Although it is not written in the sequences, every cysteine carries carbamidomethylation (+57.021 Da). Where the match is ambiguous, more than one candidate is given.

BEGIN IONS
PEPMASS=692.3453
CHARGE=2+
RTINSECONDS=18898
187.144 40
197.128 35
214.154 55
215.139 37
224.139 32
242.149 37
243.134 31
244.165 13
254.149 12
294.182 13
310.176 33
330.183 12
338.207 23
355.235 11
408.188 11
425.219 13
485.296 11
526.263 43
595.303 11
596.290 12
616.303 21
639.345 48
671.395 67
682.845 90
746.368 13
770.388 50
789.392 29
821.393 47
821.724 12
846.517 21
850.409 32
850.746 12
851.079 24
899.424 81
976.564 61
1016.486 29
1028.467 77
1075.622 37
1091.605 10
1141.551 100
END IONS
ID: QLLEEMLTSYR as its M+1 isotope, probability 0.85
Modifications: none
Calculated mass: 1381.6912 Da
Bonds covered: 7 of 10
Protein's organism: Homo sapiens
Stretches of unproven order: Q1-L2, S9-R11
Peak annotations:
1141.551	y(9)
682.845	parent-H2O++
899.424	y(7)
1028.467	y(8)
214.154	a(2)
770.388	y(6)
639.345	y(5)
526.263	y(4)
187.144	int(LT-CO)
242.149	b(2)
215.139	int(LT)
197.128	int(LT-H2O)
224.139	b(2)-H2O
243.134	int(LE)
338.207	b(3)-NH3
425.219	y(3)
596.290	b(5)-NH3
355.235	b(3)
408.188	y(3)-NH3
595.303	b(5)-H2O

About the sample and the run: In terms of species, the sample is from Homo sapiens. The sample: material: cell lysate tryptic digest; method: 1D RP UHPLC-MS/MS, 600 min gradient. Peptides were produced with trypsin as the protease. The method of fragmentation was HCD.